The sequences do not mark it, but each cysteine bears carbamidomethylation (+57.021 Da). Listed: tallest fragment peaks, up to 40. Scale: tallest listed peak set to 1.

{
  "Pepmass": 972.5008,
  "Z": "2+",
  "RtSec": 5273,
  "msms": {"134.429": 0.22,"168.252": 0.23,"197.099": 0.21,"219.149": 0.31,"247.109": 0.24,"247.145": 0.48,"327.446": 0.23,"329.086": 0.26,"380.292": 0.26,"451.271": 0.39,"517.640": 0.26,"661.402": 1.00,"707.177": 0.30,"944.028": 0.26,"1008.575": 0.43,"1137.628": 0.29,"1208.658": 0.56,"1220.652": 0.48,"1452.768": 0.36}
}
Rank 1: VFVM[Oxidation]DQAESFLPLYLR
ID confidence: highly likely
Mods: oxidation on M4 | Molecular formula: C91H138N20O25S | Calculated mass: 1942.9863 Da | Precursor error: +0.4 ppm | Share of listed intensity explained: 55% | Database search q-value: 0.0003 | Neutral mass: 1942.987 Da | Residues whose order the peaks leave open: V1-F2, V3-Q6, S9-L11, P12-L13, Y14-R16
Peaks accounted for: 219.149 is a2; 247.109 is int(VM[Oxidation]); 247.145 is b2; 451.271 is y3; 661.402 is y5; 1008.575 is y8; 1137.628 is y9; 1208.658 is y10

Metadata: enzyme=trypsin. MS2 spectra: HCD, acquired on Q Exactive.